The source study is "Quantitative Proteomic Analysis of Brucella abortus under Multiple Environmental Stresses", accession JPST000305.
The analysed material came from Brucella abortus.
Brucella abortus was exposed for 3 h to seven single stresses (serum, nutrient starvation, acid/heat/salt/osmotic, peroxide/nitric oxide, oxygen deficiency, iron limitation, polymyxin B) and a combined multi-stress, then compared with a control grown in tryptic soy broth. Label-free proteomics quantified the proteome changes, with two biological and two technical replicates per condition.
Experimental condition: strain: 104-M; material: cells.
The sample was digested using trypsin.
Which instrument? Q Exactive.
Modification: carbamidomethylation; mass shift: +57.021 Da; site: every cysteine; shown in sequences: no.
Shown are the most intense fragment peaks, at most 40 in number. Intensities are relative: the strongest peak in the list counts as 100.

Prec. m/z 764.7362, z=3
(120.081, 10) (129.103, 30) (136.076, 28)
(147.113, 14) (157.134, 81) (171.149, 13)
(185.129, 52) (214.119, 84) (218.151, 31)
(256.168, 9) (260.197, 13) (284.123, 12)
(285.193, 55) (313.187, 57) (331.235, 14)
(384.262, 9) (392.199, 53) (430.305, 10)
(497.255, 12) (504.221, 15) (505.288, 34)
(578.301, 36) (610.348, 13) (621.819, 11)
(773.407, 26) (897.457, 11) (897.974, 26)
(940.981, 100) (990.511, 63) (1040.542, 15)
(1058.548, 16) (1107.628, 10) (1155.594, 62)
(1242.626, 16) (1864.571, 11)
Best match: GGVVVSADEYIRPGTTMEVLAK, 0.90
PTMs: none
Calculated mass: 2291.1831 Da
Mass error: +1.6 ppm
Protein match: Beta-ketothiolase (phbA-1, Q57BB0)
Protein positions: 211-232
Precursor neutral mass: 2291.187 Da
Order not shown by the fragments: G1-V3, A7-E18
Peaks accounted for: 147.113 [y1], 218.151 [y2], 331.235 [y3], 430.305 [y4], 897.457 [y16^2], 940.981 [y17^2], 990.511 [y18^2], 214.119 [b3], 313.187 [b4], 129.103 [y1-H2O], 285.193 [a4], 256.168 [GVV internal], 136.076 [Y immonium]